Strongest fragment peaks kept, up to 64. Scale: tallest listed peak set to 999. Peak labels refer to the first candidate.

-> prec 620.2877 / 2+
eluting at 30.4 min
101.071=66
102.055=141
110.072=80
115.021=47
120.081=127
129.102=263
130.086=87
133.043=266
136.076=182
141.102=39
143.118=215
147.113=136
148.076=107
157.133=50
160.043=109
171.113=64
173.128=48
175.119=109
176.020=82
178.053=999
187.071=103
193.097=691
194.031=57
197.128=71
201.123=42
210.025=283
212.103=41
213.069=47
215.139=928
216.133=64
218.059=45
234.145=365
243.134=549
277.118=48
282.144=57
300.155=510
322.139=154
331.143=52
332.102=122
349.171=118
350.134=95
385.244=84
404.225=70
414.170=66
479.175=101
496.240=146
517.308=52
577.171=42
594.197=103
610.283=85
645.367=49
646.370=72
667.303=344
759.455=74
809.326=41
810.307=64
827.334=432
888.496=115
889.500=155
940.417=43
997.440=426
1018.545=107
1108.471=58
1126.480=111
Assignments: 102.055 Imm-E, 120.081 Imm-F, 129.102 y1-H2O, 130.086 y1-NH3, 133.043 Imm-C(cam), 143.118 internal GL-CO, 147.113 y1, 171.113 internal GL, 187.071 internal EG, 215.139 a2, 216.133 y2-H2O, 218.059 internal C(+57.02)G, 234.145 y2, 243.134 b2, 282.144 b3-H2O, 300.155 b3, 331.143 internal GLC(+57.02), 332.102 internal C(+57.02)GN, 349.171 y3, 350.134 internal FDS, 414.170 y7 2+, 496.240 y4, 610.283 y5, 667.303 y6, 809.326 y7-H2O, 810.307 y7-NH3, 827.334 y7, 940.417 y8, 997.440 y9, 1108.471 y10-H2O, 1126.480 y10
Proposed peptides: {"IEGLC(+57.02)GNFDSK": 0.99}
Chemical formula: C52H82N14O19S; Calculated monoisotopic mass: 1238.5601 Da; Precursor mass error: +0.6 ppm; Measured neutral mass: 1238.561 Da; Order not shown by the fragments: none

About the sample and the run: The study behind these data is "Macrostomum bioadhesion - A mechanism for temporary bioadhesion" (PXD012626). The specimen is from Macrostomum lignano. Sample details: strain: DV1; material: adhesive footprints. Proteins were subjected to digestion with trypsin. Tandem mass spectra were obtained on Q Exactive by means of HCD fragmentation.